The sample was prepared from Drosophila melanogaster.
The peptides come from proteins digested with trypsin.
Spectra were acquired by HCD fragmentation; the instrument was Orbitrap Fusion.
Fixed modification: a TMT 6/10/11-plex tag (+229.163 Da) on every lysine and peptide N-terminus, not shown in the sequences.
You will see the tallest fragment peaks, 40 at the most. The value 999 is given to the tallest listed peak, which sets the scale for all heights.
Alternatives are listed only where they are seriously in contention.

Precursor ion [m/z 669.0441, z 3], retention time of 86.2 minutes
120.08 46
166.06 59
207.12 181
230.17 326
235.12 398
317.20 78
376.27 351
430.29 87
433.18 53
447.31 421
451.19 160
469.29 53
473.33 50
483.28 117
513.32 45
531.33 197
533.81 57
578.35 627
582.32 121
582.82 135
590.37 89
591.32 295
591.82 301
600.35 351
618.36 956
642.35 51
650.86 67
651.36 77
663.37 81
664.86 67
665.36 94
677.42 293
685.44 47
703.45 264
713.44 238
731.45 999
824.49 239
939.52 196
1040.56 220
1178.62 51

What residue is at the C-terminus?
Lysine, written K.

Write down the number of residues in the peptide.
14 amino acid residues.

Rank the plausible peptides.
SLTSLPHTDFVMAK
Confidence in the match: firm

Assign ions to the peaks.
376.27  y1
447.31  y2
578.35  y3
677.42  y4
824.49  y5
939.52  y6
1040.56  y7
317.20  b1
430.29  b2
531.33  b3
618.36  b4
731.45  b5
483.28  b7++
533.81  b8++
591.32  b9++
664.86  b10++
513.32  b3-H2O
600.35  b4-H2O
713.44  b5-H2O
582.32  b9-H2O++
590.37  a4
703.45  a5
663.37  p-NH3+++
207.12  PH-CO internal
235.12  PH internal
451.19  PHTD internal
120.08  Imm-F
230.17  intact tag
582.82  b9-H2O++ isotope
591.82  b9++ isotope
665.36  b10++ isotope

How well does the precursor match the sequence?
m/z (calc) = 669.0446; error = -0.8 ppm.